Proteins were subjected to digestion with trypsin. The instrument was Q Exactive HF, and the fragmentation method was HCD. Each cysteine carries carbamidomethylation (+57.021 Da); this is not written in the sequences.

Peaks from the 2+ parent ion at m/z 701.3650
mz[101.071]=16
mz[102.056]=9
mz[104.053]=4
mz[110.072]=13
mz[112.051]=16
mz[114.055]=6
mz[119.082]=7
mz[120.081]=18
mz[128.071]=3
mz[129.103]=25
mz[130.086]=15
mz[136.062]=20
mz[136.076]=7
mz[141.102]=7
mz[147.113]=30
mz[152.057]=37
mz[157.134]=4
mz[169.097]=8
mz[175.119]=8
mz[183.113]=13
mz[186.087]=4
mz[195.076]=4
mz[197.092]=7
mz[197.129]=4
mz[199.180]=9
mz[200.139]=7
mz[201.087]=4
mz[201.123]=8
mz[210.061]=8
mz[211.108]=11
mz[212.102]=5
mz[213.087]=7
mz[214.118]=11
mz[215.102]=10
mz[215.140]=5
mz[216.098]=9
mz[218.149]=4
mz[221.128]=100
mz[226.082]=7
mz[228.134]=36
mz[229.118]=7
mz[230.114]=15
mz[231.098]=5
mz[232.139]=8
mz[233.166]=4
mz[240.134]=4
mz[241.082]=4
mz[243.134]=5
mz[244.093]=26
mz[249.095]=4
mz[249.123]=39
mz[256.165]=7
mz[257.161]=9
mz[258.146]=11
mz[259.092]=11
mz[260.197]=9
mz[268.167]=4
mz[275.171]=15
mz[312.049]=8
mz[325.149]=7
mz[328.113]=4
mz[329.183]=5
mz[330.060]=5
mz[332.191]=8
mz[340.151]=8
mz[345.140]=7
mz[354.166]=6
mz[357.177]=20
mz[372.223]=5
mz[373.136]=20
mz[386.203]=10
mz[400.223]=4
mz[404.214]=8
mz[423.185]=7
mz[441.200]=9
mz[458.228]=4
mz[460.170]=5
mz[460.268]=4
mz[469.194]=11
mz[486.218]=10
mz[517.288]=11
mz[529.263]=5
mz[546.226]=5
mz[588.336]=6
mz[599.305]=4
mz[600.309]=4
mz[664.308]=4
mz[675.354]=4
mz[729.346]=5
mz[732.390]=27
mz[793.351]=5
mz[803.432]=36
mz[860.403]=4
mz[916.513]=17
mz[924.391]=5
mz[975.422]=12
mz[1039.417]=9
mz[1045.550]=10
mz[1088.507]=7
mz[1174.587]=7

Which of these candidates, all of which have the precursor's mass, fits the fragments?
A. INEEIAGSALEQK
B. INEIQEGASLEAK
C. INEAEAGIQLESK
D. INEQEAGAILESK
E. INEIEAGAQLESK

A
Per candidate, the matched b and y ions number 13 for A, 8 for B, 5 for C, 5 for D and 9 for E.

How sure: very strong, 99%
Fragment matches:
101.07,imm(Q)
102.06,imm(E)
129.10,y1-H2O
130.09,y1-NH3
147.11,y1
200.14,a2
211.11,b2-NH3
216.10,int AGS
228.13,b2
257.16,y2-H2O
258.15,y2-NH3
275.17,y2
329.18,a3
340.15,b3-NH3
357.18,b3
373.14,int NEE
386.20,y3-H2O
404.21,y3
458.23,a4
469.19,b4-NH3
486.22,b4
588.34,y5
599.31,b5
732.39,y7
803.43,y8
916.51,y9
1045.55,y10
1174.59,y11